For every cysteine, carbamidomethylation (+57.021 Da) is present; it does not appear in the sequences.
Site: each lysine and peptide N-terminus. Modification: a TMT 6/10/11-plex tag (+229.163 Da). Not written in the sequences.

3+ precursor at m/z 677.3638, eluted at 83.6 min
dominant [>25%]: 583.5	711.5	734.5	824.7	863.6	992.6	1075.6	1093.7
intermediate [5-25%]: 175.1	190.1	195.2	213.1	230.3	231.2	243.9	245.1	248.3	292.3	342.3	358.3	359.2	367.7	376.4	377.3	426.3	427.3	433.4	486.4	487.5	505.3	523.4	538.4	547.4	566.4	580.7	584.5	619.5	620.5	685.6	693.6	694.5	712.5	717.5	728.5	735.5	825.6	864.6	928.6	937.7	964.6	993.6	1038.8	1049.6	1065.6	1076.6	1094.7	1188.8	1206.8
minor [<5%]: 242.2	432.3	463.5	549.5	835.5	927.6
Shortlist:
1. QFNDEETLLQPPLTR, 99%
Mods: only the fixed ones; Formula: C87[13C]4H145N22[15N]O29; Precursor mass error: +0.6 ppm; Explained intensity: 74%; Bond coverage: 13 of 14; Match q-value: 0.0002; Observed mass: 2029.070 Da; Order taken from the database: L13-T14
Interpreted peaks: y1 (175.1), y3++ (195.2), y4++ (243.9), y5++ (292.3), b1 (358.3), y4 (486.4), b2 (505.3), b7-H2O++ (538.4), b7++ (547.4), y5-NH3 (566.4), y5 (583.5), b3 (619.5), b3 iso1 (620.5), y6-H2O (693.6), y6-NH3 (694.5), y6 (711.5), y6 iso1 (712.5), b4-NH3 (717.5), b4 (734.5), b4 iso1 (735.5), y7 (824.7), y7 iso1 (825.6), b5 (863.6), b5 iso1 (864.6), b14++ (928.6), y8 (937.7), a6 (964.6), b6 (992.6), b6 iso1 (993.6), y9 (1038.8), b7-H2O (1075.6), b7-H2O iso1 (1076.6), b7 (1093.7), b7 iso1 (1094.7), b8-H2O (1188.8), b8 (1206.8)

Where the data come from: organism=Homo sapiens. Proteins were digested with trypsin. Precursors were fragmented using HCD; instrument: Orbitrap Fusion. Fragment m/z values are accurate only to about 0.5.